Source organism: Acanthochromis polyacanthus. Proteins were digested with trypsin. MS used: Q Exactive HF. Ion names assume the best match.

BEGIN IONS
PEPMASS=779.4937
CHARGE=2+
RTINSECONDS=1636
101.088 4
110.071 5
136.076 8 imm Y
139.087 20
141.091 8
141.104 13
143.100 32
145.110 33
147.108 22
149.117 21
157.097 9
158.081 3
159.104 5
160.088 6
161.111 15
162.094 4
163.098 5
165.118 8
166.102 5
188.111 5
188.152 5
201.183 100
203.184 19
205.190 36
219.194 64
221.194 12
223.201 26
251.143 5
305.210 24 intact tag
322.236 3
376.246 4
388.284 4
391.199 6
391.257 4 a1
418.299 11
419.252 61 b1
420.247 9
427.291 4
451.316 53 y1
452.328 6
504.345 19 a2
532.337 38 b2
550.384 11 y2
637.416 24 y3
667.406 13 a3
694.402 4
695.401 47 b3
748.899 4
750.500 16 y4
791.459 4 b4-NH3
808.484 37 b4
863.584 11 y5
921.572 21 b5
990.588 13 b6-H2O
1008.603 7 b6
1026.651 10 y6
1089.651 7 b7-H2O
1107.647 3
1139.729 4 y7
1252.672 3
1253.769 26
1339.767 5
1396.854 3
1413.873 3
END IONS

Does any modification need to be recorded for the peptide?
Yes, the peptide bears an iTRAQ 8-plex tag on the N-terminus and an iTRAQ 8-plex tag on K8.

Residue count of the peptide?
A total of 8 residues.

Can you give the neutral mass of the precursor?
Take the m/z, subtract 1.00728, multiply what remains by 2, and you get 1556.973 Da.

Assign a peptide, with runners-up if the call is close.
(itraq8)-NLYIISVK(itraq8) [0.99]

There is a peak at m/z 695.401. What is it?
m/z 695.401 is due to b3, that is, the first 3 residues (NLY), charge 1+.

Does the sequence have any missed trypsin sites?
No, none.

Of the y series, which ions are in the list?
y1, y2, y3, y4, y5, y6 and y7.

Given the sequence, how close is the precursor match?
Calc. m/z 779.4948, error -1.5 ppm.